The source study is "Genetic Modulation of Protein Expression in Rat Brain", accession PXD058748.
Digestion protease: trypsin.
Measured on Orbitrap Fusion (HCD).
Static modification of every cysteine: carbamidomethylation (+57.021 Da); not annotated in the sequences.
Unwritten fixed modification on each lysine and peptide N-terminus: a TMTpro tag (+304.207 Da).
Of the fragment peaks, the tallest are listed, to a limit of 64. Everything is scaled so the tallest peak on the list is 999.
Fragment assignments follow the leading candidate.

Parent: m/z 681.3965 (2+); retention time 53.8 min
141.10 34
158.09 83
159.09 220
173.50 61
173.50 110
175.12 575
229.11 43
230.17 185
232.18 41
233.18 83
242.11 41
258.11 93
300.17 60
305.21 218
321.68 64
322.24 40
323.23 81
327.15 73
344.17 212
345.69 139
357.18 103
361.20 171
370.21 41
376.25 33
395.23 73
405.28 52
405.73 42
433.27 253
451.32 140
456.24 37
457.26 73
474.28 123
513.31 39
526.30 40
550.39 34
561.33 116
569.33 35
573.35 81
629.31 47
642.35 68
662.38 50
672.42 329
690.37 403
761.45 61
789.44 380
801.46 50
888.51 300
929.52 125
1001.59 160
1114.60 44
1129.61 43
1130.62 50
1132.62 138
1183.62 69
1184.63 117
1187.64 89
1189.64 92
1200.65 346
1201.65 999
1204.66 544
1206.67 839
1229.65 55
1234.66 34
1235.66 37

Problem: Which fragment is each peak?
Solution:
158.09: y1-NH3
159.09: imm(W)
175.12: y1
305.21: tag ion
344.17: y2-NH3
357.18: int(QEV)
361.20: y2
405.28: a1
433.27: b1
456.24: int(QEVV)
457.26: y3-NH3
474.28: y3
561.33: b2
573.35: y4
662.38: a3
672.42: y5
690.37: b3
761.45: a4
789.44: b4
801.46: y6
888.51: b5
929.52: y7
1001.59: b6

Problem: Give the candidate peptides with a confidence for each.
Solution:
1. QQEVVLWR: 99%